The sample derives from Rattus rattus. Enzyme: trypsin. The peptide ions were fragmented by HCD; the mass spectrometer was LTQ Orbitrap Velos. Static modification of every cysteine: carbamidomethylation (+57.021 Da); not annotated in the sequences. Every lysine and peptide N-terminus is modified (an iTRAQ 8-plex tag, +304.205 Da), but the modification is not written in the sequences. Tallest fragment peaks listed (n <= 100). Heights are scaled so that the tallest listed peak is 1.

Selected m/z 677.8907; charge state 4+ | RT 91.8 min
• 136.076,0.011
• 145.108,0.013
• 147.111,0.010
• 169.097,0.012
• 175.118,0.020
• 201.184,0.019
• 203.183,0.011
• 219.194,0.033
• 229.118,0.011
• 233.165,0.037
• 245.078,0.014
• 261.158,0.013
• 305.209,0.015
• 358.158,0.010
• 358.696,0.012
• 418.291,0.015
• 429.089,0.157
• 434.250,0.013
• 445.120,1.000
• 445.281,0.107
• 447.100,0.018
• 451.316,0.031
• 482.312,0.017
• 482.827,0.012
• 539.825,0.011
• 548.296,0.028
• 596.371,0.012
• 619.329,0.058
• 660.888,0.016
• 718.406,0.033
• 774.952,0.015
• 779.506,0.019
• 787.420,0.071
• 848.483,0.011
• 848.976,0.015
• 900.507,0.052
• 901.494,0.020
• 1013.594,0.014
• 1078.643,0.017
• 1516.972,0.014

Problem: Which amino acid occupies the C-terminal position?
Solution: Residue: arginine (R).

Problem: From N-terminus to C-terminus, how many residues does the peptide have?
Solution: The peptide has 19 residues.

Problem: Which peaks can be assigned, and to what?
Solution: y1 175.12, whole tag 305.21, internal IDE 358.16, b1 434.25, internal AIIF 445.28, y6++ 482.31, y7++ 539.83, b2 548.30, y8++ 596.37, b3 619.33, y9++ 660.89, y10++ 718.41, y11++ 774.95, y4 779.51, b5 787.42, y12++ 848.48, y12++ M+1 848.98, b6 900.51, b7 1013.59, y7 1078.64

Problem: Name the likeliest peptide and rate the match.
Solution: ENAPAIIFIDEIDAIATKR - 99%